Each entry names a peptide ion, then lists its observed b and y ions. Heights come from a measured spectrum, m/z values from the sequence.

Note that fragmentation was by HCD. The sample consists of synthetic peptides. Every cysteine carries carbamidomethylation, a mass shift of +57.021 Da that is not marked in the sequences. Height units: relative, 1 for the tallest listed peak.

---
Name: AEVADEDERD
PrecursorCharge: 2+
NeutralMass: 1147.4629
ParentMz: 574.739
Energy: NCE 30
peaks:
  201.09: 0.99  # b_2
  290.15: 0.04  # y_2
  300.16: 0.33  # b_3
  371.19: 0.06  # b_4
  419.19: 0.26  # y_3
  474.70: 0.11  # y_8(2+)
  534.22: 0.18  # y_4
  663.26: 0.27  # y_5
  778.28: 0.88  # y_6
  849.32: 1.00  # y_7
  948.39: 0.59  # y_8

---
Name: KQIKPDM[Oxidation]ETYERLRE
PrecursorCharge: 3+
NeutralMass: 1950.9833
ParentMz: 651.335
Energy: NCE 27
peaks:
  148.06: 0.33  # y_1
  257.16: 0.17  # b_2
  370.24: 0.33  # b_3
  483.75: 0.17  # y_7(2+)
  621.79: 0.33  # y_9(2+)
  727.83: 0.83  # y_11(2+)
  791.88: 0.67  # y_12(2+)
  848.42: 1.00  # y_13(2+)
  912.45: 0.67  # y_14(2+)

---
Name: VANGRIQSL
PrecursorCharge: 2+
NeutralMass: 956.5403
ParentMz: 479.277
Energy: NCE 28
peaks:
  132.10: 0.08  # y_1
  171.11: 0.32  # b_2
  219.13: 0.18  # y_2
  285.16: 0.03  # b_3
  370.21: 0.02  # b_7(2+)
  394.22: 0.02  # y_7(2+)
  413.73: 0.03  # b_8(2+)
  429.74: 0.03  # y_8(2+)
  498.28: 0.04  # b_5
  611.36: 0.04  # b_6
  616.38: 0.02  # y_5
  673.40: 0.18  # y_6
  739.42: 0.21  # b_7
  787.44: 1.00  # y_7
  826.45: 0.06  # b_8
  858.48: 0.53  # y_8

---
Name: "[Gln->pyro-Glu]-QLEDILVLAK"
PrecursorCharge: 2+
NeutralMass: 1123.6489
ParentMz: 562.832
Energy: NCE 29
peaks:
  147.11: 0.34  # y_1
  218.15: 0.34  # y_2
  225.12: 0.22  # b_2
  331.23: 0.51  # y_3
  354.17: 0.15  # b_3
  430.30: 0.61  # y_4
  469.19: 0.61  # b_4
  543.39: 1.00  # y_5
  656.47: 0.22  # y_6
  695.36: 0.24  # b_6
  771.50: 0.57  # y_7